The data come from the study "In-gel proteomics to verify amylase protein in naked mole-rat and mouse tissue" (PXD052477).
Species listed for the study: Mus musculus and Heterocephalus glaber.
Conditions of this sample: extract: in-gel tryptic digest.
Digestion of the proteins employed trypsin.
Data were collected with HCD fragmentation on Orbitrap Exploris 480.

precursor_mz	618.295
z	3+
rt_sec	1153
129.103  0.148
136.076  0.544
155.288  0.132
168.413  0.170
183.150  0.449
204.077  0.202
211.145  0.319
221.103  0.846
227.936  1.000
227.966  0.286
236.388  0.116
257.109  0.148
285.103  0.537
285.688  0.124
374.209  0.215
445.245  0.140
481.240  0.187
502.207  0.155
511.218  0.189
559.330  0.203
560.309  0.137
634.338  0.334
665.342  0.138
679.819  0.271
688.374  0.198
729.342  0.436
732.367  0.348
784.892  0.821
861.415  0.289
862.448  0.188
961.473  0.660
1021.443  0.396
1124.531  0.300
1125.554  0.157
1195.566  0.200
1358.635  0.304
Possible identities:
1. M[+15.9949]HPIYAYGSEEQRQK - 0.85
2. MH[+15.9949]PIYAYGSEEQRQK - 0.10
Same sequence; the site is what is uncertain.
Modifications: oxidation on M1 | Chemical formula: C80H121N23O26S | Backbone bonds with an ion: 7 of 14 | Peptide ends: one end was not made by the enzyme
Ions assigned, assuming the first: y4+ = 559.330, y5+ +E = 688.374, y8+ +GSE = 961.473, y8++ = 481.240, y9+ +Y = 1124.531, y10+ +A = 1195.566, y11+ +Y = 1358.635, y11++ = 679.819, y13++ +PI = 784.892, b2+ +M[+15.9949]H = 285.103, b6+ = 729.342, y1-H2O+ = 129.103, b2-CH4SO+ = 221.103, b6-CH4SO+ = 665.342, a2+ = 257.109, internal PI-CO = 183.150, internal PI = 211.145, internal PIY = 374.209, internal PIYA = 445.245, immonium Y = 136.076